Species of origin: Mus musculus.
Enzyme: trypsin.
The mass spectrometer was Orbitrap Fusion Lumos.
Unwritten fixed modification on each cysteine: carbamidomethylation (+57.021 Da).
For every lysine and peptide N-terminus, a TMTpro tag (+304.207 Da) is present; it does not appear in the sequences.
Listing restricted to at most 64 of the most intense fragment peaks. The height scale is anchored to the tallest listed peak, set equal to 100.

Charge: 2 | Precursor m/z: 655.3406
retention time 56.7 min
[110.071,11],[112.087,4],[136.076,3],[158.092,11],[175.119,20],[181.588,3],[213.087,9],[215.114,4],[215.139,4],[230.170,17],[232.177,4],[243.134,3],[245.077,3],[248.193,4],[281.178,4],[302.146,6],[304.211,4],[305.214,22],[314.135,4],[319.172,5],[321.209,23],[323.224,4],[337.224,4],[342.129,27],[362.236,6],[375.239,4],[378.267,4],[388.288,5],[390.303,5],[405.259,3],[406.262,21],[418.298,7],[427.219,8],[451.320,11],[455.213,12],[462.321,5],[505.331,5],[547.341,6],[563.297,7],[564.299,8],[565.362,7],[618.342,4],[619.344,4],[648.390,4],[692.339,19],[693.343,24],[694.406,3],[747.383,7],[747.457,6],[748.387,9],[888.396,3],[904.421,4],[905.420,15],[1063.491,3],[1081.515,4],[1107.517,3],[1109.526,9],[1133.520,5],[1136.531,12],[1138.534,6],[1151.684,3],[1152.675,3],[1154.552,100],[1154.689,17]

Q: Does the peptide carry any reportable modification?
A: No modification to report.

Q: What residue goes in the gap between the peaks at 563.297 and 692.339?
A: The peaks are 129.042 apart, matching glutamate (E) with residue mass 129.043.

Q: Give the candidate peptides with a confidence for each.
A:
  TPDEIMSGR (prob. 98%)

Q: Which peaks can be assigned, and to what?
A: 112.087 imm. R-NH3, 158.092 y1-NH3, 175.119 y1, 215.114 y2-NH3, 302.146 y3-NH3, 305.214 intact tag, 319.172 y3, 378.267 a1, 406.262 b1, 563.297 y5, 618.342 b3, 692.339 y6, 747.383 b4, 904.421 y8

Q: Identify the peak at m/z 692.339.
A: m/z 692.339, ion y6, the last 6 residues (EIMSGR), charge 1+.

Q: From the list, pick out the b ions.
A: b1, b3 and b4.

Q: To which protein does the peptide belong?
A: Transcription factor ETV6 (Etv6, P97360), residues 418 to 426.

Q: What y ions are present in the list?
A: y1, y3, y5, y6 and y8.